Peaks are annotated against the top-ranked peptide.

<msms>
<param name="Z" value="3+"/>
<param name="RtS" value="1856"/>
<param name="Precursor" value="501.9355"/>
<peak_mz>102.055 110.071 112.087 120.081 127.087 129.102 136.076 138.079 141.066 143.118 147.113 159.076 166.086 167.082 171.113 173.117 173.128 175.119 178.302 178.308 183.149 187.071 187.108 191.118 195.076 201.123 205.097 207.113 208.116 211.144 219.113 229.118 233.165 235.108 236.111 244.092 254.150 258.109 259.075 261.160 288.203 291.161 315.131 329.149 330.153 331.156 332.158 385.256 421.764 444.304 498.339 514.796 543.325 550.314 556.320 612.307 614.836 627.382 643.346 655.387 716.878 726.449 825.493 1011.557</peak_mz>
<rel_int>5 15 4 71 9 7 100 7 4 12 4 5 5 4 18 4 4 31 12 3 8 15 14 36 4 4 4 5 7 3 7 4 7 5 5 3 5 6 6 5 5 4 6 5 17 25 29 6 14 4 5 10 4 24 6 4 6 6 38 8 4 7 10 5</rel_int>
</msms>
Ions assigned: 175.12 [y1]; 444.30 [y3]; 421.76 [y7(2+)]; 514.80 [y9(2+)]; 550.31 [y10(2+)]; 614.84 [y11(2+)]; 643.35 [y12(2+)]; 716.88 [y13(2+)]; 219.11 [b2]; 556.32 [y4-17]; 655.39 [y5-17]; 825.49 [y7-17]; 1011.56 [y9-17]; 191.12 [a2]; 244.09 [GEG internal]; 258.11 [GEA internal]; 315.13 [GEAG internal]; 102.06 [E immonium]; 112.09 [R-17 immonium]; 120.08 [F immonium]
Sequence: AFGEAGEGLVELRR
Estimated confidence: near certain, 99%
Modifications: none | Formula: C65H106N20O21 | Theoretical neutral mass: 1502.7841 Da | Explained intensity: 41% | Backbone bonds with an ion: 8 of 13 | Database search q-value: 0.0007

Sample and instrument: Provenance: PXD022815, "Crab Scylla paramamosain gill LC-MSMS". Biological source: Scylla paramamosain. Gill proteins extracted with 8 M urea and sonication, cleaned up, separated by SDS-PAGE in five fractions, in-gel trypsin digestion, fractions pooled; C18 nanoLC with 194 min gradient on Orbitrap Fusion Lumos, DDA HCD; MaxQuant LFQ. Proteins were subjected to digestion with trypsin. Fragmentation: HCD; instrument: Orbitrap Fusion Lumos.